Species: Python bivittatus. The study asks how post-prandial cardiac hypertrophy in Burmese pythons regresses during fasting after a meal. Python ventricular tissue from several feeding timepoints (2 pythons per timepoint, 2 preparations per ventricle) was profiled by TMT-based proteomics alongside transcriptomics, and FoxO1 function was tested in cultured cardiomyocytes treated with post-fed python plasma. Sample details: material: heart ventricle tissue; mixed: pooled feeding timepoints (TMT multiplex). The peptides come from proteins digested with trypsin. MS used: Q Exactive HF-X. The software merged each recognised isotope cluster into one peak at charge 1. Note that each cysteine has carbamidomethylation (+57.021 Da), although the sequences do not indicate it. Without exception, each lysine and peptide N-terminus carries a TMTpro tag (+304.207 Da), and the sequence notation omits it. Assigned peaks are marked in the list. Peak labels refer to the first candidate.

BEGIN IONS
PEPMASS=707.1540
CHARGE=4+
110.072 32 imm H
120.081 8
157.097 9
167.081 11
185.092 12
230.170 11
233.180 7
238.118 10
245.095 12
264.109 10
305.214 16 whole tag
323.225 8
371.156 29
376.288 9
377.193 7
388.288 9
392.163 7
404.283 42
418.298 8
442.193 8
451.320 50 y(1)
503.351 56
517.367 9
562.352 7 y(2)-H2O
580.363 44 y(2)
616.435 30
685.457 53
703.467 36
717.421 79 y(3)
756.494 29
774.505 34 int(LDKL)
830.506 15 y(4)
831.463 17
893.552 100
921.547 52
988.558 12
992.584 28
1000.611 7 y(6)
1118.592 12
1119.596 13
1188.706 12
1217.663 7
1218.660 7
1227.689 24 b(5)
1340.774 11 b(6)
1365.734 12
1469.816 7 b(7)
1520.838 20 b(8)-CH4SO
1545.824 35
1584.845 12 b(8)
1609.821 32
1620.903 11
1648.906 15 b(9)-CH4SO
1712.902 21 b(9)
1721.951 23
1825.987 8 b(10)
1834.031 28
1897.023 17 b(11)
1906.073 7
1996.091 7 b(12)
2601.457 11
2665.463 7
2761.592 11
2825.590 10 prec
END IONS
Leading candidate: DM[+15.9949]LDKLEDQIAVIHEK 0.99
Elemental formula: C106[13C]21H212N24[15N]6O38S
Monoisotopic mass: 2824.5826 Da
Error: +1.5 ppm
Matched intensity: 33%
Cleavages seen: 11 of 15
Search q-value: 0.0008
Protein: Utrophin isoform X1 (UTRN, A0A9F3QUL7)
Protein positions: 1956-1971
Protein's organism: Python bivittatus
Residues the ladder does not order: D1-K5